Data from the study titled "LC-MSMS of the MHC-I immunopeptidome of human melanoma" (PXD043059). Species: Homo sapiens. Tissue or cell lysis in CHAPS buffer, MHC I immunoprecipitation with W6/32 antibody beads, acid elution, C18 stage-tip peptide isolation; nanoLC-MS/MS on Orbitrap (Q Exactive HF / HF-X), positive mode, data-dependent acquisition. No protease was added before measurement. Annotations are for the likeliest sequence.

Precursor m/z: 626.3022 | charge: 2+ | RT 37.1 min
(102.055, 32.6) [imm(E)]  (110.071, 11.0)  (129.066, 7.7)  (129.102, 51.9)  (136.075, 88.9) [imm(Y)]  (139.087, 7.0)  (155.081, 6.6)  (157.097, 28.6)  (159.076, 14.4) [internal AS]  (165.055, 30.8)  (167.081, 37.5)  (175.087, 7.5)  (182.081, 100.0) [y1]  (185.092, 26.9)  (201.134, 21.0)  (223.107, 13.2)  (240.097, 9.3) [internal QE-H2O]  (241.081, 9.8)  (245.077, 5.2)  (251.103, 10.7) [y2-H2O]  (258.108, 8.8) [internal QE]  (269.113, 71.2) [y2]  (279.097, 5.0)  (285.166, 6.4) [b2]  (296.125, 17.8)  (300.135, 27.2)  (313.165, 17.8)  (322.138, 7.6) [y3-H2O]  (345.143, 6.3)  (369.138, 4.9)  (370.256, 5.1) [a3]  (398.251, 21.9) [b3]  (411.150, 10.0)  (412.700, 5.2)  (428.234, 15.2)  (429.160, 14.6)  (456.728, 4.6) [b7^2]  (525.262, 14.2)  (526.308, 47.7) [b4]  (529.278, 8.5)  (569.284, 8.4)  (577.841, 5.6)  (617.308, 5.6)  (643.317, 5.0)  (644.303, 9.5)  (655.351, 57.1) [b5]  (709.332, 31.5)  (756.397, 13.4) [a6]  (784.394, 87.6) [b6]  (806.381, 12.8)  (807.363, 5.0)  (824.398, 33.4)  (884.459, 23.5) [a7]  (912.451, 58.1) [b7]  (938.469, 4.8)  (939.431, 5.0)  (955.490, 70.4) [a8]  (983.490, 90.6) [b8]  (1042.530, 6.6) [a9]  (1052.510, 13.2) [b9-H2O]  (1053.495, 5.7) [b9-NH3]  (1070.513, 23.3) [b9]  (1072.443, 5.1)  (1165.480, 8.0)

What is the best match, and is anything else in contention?
RQLQEEQASY
Est. probability: 0.99

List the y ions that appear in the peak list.
y1 and y2.

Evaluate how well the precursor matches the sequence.
Theory gives m/z 626.3018; the error is then +0.6 ppm.